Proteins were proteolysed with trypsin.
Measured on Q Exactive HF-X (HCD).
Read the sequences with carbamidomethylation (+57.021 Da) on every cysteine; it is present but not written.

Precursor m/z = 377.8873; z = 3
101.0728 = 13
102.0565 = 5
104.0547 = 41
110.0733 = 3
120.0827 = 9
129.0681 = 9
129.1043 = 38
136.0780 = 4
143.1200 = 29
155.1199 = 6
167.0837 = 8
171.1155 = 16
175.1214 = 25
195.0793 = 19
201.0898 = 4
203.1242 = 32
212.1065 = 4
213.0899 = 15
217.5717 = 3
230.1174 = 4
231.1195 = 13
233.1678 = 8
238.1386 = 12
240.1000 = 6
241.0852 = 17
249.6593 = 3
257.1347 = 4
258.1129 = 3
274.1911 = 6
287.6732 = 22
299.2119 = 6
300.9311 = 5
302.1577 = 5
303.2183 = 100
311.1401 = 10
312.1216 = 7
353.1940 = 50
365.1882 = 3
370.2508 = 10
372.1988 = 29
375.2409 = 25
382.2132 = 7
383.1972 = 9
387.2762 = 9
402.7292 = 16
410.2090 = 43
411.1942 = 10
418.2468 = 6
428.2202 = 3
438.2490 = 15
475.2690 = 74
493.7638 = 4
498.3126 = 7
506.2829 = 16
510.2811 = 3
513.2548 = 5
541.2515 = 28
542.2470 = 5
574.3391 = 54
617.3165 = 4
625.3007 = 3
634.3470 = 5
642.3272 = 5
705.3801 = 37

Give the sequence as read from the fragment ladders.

The 3+ precursor ion, m/z 377.8873, has neutral mass 1130.640 Da.

Stepping through the y ions from the C-terminus, beginning from water plus a proton (19.018):
y1 175.1214: +156.1036 = R
y2 274.1911: +99.0697 = V
y3 375.2409: +101.0498 = T
y4 506.2829: +131.0420 = M
y5 634.3470: +128.0641 = Q
From: last y ion; to: whole peptide (MH+); difference: 497.30 = a gap, left open

b ions, from the N-terminus, starting at a proton (1.007):
b(n) 299.2119: +298.2046 = a gap, left open
b(n) 370.2508: +71.0389 = A
b(n) 498.3126: +128.0618 = Q

So far the sequence reads (298.2046 Da)AQQMTVR, with masses in place of the unread parts.

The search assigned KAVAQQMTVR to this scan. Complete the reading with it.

298.2046 = KAV (calculated 298.200)
The peptide's calculated mass is 1130.623 Da.

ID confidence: very strong, 99%
Matched peaks: 104.0547: M immonium, 175.1214: y1, 375.2409: y3, 506.2829: y4, 101.0728: Q immonium, 370.2508: b4, 498.3126: b5, 299.2119: b3, 274.1911: y2, 634.3470: y5, 493.7638: y9-NH3^2+, 617.3165: y5-NH3, 249.6593: b5^2+
Probably co-isolated: QEAVMVGDKR/3 at m/z 378.20, with 258.1129: b2, 303.2183: y2, 418.2468: y3, 428.2202: b4, 475.2690: y4, 574.3391: y5, 705.3801: y6